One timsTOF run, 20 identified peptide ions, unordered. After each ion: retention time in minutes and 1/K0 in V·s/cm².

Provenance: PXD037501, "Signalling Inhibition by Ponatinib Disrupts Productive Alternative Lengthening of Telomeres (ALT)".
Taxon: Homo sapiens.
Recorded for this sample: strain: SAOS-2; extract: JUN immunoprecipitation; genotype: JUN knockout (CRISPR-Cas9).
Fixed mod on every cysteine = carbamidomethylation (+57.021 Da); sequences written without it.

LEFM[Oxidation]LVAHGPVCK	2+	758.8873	46.3	1.002
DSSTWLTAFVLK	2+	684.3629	83.9	0.931
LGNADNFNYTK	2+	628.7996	25.6	0.869
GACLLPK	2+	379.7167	21.6	0.719
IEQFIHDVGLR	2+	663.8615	45.5	0.909
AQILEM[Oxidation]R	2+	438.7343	15.6	0.736
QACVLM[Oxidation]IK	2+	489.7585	27.2	0.803
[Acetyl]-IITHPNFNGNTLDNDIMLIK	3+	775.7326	81.3	0.876
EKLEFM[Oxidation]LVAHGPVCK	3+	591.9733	40.2	0.821
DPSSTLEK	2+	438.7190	13.1	0.746
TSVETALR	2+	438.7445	19.0	0.758
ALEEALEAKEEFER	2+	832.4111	42.5	1.065
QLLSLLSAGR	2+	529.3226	61.3	0.812
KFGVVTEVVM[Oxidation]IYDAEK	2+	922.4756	72.2	1.066
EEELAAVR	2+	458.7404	20.2	0.770
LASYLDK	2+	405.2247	20.3	0.715
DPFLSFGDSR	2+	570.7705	59.1	0.846
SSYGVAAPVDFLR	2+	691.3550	68.2	0.933
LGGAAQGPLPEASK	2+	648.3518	25.5	0.886
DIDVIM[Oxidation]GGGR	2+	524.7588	30.6	0.794